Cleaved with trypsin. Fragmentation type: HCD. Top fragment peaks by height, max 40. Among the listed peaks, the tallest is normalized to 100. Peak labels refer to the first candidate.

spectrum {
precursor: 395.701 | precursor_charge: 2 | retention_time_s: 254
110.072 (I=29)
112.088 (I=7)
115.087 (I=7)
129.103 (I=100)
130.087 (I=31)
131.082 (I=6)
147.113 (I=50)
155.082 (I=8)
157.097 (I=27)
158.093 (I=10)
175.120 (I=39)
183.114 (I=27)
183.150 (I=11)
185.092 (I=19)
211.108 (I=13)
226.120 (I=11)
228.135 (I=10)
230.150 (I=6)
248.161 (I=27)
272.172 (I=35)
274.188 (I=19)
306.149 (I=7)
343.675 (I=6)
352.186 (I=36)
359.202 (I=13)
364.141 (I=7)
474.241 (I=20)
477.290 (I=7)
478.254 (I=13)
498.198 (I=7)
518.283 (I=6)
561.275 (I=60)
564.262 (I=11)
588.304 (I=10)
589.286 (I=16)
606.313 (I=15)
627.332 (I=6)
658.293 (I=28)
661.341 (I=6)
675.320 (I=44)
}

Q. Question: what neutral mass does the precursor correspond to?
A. The m/z less the proton mass (1.00728), all multiplied by 2, is 789.387 Da.

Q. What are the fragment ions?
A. y1 147.113, y2 248.161, y4 478.254, y5 606.313, y6(2+) 352.186, b2 185.092, y1-H2O 129.103, y1-NH3 130.087, y2-H2O 230.150, y5-H2O 588.304, y5-NH3 589.286, y6-NH3(2+) 343.675, a2 157.097

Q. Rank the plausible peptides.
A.
  SPQTETK [98%]